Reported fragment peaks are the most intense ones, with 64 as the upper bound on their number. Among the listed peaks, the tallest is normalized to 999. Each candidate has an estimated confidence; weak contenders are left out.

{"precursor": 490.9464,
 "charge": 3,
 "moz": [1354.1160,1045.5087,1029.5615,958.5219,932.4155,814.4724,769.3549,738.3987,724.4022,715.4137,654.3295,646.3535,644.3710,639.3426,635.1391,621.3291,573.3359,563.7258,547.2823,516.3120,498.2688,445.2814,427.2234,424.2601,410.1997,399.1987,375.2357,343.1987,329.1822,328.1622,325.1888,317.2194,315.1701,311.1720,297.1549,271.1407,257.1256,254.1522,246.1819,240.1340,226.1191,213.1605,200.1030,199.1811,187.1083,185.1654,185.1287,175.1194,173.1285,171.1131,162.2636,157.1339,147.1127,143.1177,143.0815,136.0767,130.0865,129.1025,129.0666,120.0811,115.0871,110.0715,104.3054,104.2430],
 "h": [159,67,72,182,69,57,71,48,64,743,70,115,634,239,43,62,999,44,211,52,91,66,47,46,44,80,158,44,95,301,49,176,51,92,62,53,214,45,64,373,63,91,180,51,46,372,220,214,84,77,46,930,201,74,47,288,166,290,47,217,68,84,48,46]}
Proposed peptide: AIGTVAGSVAAGAQAVK [secure, 99%]
Mass error: -1.9 ppm | Bond coverage: 13 of 16 | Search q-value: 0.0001 | Protein: Trehalose-6-phosphate synthase (BJF96_g4977, A0A366NMT1) | Position in protein: 488-504 | Protein's organism: Verticillium dahliae | Measured neutral mass: 1469.817 Da
What each peak is: 147.1127 is y1; 246.1819 is y2; 317.2194 is y3; 445.2814 is y4; 516.3120 is y5; 573.3359 is y6; 644.3710 is y7; 715.4137 is y8; 814.4724 is y9; 958.5219 is y11; 1029.5615 is y12; 185.1287 is b2; 343.1987 is b4; 129.1025 is y1-H2O; 130.0865 is y1-NH3; 325.1888 is b4-H2O; 424.2601 is b5-H2O; 639.3426 is b8-H2O; 157.1339 is a2; 115.0871 is int AA-CO; 129.0666 is int AG; 143.0815 is int AA; 143.1177 is int IG-CO; 171.1131 is int IG; 187.1083 is int SV; 200.1030 is int AQ; 257.1256 is int GAQ; 271.1407 is int AQA; 328.1622 is int AGAQ; 329.1822 is int GTVA

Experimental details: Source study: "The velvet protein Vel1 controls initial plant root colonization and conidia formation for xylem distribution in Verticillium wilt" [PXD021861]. The sample originates from Verticillium dahliae JR2. Recorded for this sample: strain: JR2; material: mycelium; medium: potato dextrose medium; time: 72 h growth; extract: GFP-Trap affinity pull-down. Digestion enzyme: trypsin. MS used: Q Exactive HF. These are deconvoluted peaks, so an ion of higher charge, the precursor included, can appear at its 1+ m/z.